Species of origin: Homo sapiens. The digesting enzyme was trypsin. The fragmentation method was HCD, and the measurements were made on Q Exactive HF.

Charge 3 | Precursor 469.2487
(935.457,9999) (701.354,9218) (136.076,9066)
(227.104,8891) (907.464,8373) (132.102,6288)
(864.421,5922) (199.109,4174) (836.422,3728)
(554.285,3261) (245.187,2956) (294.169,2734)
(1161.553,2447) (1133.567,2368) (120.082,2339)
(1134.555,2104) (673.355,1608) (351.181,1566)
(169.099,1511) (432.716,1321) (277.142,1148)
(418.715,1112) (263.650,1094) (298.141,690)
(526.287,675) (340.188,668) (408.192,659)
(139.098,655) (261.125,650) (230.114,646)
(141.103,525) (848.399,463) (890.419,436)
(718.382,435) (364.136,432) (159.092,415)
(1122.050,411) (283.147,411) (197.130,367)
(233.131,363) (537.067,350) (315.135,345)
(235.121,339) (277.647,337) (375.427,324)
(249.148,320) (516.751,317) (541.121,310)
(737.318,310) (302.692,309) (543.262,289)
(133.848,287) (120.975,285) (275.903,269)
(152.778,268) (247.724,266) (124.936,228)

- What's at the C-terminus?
  L/I, that is, leucine or isoleucine.

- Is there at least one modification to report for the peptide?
  Modifications to report: none.

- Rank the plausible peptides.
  {"RHPYFYAPELL": "secure"}

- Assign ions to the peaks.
  y1	132.102
y2	245.187
b2	294.169
b4	554.285
b4²⁺	277.647
b5	701.354
b5²⁺	351.181
b6	864.421
b6²⁺	432.716
b7	935.457
b9	1161.553
b2-NH3	277.142
a4	526.287
a5	673.355
a6	836.422
a7	907.464
int. AP-CO	141.103
int. AP	169.099
int. PE-CO	199.109
int. PE	227.104
int. PY-CO	233.131
int. HP	235.121
int. PY	261.125
int. APE	298.141
int. PEL	340.188
int. PYF	408.192
immonium F	120.082
immonium Y	136.076

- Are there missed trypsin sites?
  1, namely after R1.

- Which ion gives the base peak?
  Ion: b7. m/z: 935.457. Corresponds to the first 7 residues (RHPYFYA), charge 1+.

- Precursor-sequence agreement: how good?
  theoretical_mz=469.2470; error=+3.7 ppm.